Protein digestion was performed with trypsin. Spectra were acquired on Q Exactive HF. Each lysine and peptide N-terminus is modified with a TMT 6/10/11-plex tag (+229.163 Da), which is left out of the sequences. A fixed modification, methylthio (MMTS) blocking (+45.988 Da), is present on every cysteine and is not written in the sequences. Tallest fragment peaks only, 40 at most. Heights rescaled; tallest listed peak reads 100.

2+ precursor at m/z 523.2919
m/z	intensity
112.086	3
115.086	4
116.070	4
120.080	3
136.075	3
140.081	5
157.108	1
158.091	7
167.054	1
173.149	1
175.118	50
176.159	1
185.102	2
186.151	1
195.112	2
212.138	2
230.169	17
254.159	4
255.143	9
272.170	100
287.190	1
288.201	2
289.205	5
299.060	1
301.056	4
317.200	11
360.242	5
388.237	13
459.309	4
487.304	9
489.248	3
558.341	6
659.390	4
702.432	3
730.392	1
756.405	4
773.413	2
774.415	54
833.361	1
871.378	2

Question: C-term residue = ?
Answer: R (arginine).

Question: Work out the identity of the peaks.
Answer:
m/z 175.118: y1
m/z 272.170: y2
m/z 317.200: b1
m/z 388.237: b2
m/z 487.304: b3
m/z 558.341: b4
m/z 659.390: b5
m/z 774.415: b6
m/z 157.108: y1-H2O
m/z 158.091: y1-NH3
m/z 254.159: y2-H2O
m/z 255.143: y2-NH3
m/z 756.405: b6-H2O
m/z 289.205: a1
m/z 360.242: a2
m/z 459.309: a3
m/z 112.086: immonium R-NH3
m/z 230.169: whole tag

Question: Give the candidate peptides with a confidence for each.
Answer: SAVATDPR, 0.99